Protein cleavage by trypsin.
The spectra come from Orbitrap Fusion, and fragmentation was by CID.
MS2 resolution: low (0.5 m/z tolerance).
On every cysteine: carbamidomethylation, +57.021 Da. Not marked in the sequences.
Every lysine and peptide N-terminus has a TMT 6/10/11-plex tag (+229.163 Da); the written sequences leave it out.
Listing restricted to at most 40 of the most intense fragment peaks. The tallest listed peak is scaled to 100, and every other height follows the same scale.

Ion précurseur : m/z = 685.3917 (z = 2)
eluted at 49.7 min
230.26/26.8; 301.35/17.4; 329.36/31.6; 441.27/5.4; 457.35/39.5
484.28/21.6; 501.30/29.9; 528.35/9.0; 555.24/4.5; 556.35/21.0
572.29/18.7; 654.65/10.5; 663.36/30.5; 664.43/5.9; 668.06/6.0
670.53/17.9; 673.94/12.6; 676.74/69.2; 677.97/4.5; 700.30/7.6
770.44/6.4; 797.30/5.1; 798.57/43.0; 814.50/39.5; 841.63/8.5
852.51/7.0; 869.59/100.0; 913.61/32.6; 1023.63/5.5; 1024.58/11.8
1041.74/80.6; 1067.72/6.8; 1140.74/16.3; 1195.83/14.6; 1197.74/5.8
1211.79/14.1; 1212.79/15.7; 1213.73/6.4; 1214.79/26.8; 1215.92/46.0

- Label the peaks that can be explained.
  501.30 (y4) | 572.29 (y5) | 814.50 (y7) | 913.61 (y8) | 1041.74 (y9) | 329.36 (b1) | 457.35 (b2) | 556.35 (b3) | 670.53 (b4) | 798.57 (b5) | 869.59 (b6) | 1067.72 (b8) | 1195.83 (b9) | 484.28 (y4-NH3) | 555.24 (y5-NH3) | 1023.63 (y9-H2O) | 1024.58 (y9-NH3) | 852.51 (b6-NH3) | 301.35 (a1) | 528.35 (a3) | 841.63 (a6) | 676.74 (precursor-H2O++)

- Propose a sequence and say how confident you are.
  VQVNQAPTQR
How sure: 99%
Not ruled out: none close